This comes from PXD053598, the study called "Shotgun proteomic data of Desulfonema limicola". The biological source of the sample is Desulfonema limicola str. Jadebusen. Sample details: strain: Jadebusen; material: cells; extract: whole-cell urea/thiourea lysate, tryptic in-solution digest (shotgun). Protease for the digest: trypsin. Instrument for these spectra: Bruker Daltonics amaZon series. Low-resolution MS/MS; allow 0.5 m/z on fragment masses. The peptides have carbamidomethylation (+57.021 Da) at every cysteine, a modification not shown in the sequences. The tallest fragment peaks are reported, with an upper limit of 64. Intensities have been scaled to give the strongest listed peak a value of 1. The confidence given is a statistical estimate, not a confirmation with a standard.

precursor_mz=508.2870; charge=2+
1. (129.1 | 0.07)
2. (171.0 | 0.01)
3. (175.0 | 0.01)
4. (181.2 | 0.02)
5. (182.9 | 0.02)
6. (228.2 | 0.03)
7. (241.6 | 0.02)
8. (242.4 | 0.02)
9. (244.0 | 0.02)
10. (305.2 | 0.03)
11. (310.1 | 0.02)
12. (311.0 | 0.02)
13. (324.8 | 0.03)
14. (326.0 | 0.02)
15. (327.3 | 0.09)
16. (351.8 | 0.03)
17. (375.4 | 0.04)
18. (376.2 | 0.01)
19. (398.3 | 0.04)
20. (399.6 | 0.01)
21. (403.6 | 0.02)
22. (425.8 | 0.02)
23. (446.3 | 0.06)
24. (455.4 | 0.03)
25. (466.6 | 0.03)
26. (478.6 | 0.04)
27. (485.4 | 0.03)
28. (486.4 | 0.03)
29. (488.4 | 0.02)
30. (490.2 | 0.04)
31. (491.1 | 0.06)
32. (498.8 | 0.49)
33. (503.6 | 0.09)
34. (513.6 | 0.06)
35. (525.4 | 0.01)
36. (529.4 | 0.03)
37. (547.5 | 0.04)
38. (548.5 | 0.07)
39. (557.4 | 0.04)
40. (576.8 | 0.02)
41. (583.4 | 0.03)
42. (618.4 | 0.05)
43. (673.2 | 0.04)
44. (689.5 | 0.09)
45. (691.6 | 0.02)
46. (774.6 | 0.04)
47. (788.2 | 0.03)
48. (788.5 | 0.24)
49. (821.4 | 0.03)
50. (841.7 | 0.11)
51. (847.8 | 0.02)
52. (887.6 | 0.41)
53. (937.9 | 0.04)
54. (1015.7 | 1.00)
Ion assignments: 375.4 [y3], 446.3 [y4], 547.5 [y5], 618.4 [y6], 689.5 [y7], 788.5 [y8], 887.6 [y9], 228.2 [b2], 327.3 [b3], 398.3 [b4], 841.7 [b9], 529.4 [y5-H2O], 498.8 [parent-H2O²⁺]
Putative peptide: KVVAATAAER
Estimated probability: 99%
Next best: none in contention
Formula: C43H78N14O14
Calculated monoisotopic mass: 1014.5822 Da
Precursor mass error: -22.4 ppm
Bond coverage: 8 of 9
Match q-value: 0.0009
Protein: Cyclohex-1-ene-1-carbonyl-CoA dehydrogenase (bcd, A0A975B9W8)
Residues: 23-32
Species: Desulfonema limicola
Neutral mass: 1014.559 Da
Residues the ladder does not order: A8-E9